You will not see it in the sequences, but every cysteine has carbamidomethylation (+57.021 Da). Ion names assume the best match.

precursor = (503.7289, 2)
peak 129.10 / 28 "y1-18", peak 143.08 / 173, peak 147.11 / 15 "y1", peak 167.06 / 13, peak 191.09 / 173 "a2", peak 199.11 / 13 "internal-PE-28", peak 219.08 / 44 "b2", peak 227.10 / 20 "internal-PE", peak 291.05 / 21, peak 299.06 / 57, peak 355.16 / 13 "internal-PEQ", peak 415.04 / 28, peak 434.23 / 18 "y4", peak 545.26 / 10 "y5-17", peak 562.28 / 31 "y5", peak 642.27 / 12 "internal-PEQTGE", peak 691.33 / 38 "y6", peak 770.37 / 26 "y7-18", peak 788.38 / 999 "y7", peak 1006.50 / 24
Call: SMPEQTGEK (99%)
Modifications: none | Calculated mass: 1005.4437 Da | Precursor error: -0.5 ppm | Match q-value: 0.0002 | Protein's organism: Homo sapiens

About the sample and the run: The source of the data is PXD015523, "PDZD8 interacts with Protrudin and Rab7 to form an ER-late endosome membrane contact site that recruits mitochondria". The sample derives from Homo sapiens. Sample conditions: strain: HCT116; material: cells; treatment: DSP crosslinking; extract: immunoprecipitation, on-bead tryptic digest. The peptides come from proteins digested with trypsin. The instrument was Q Exactive Plus. Charge deconvolution was applied to those fragments whose charge was readable.